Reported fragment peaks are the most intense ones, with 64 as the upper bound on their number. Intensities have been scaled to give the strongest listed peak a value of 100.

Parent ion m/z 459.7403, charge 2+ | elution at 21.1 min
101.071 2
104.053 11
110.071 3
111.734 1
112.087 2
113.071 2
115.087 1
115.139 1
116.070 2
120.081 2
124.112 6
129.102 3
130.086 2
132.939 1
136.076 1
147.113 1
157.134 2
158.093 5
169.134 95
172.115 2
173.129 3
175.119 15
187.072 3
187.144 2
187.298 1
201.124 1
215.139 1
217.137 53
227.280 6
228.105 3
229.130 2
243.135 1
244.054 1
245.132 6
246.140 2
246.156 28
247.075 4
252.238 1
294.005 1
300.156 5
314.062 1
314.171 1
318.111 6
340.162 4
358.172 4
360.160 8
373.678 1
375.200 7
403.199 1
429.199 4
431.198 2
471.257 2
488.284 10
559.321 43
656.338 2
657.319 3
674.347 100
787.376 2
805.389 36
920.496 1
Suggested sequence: LMDAIEAR
Match confidence: firm
Modifications: none | Formula: C38H67N11O13S | Precursor error: +2.2 ppm | Precursor neutral mass: 917.466 Da | Order not shown by the fragments: none
Labelled peaks:
101.071 2 ?
104.053 11 imm. M
110.071 3 ?
111.734 1 ?
112.087 2 imm. R-NH3
113.071 2 ?
115.087 1 ?
115.139 1 ?
116.070 2 ?
120.081 2 ?
124.112 6 ?
129.102 3 ?
130.086 2 ?
132.939 1 ?
136.076 1 ?
147.113 1 ?
157.134 2 ?
158.093 5 y1-NH3
169.134 95 ?
172.115 2 ?
173.129 3 ?
175.119 15 y1
187.072 3 internal-DA
187.144 2 ?
187.298 1 ?
201.124 1 ?
215.139 1 internal-IE-CO
217.137 53 a2
227.280 6 ?
228.105 3 ?
229.130 2 y2-NH3
243.135 1 internal-IE
244.054 1 ?
245.132 6 b2
246.140 2 ?
246.156 28 y2
247.075 4 internal-MD
252.238 1 ?
294.005 1 ?
300.156 5 internal-DAI
314.062 1 ?
314.171 1 internal-AIE
318.111 6 internal-MDA
340.162 4 ?
358.172 4 y3-NH3
360.160 8 b3
373.678 1 ?
375.200 7 y3
403.199 1 y7++
429.199 4 internal-DAIE
431.198 2 b4
471.257 2 y4-NH3
488.284 10 y4
559.321 43 y5
656.338 2 y6-H2O
657.319 3 y6-NH3
674.347 100 y6
787.376 2 y7-H2O
805.389 36 y7
920.496 1 ?

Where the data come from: Peptides were produced with trypsin as the protease. Method used for fragmentation: HCD.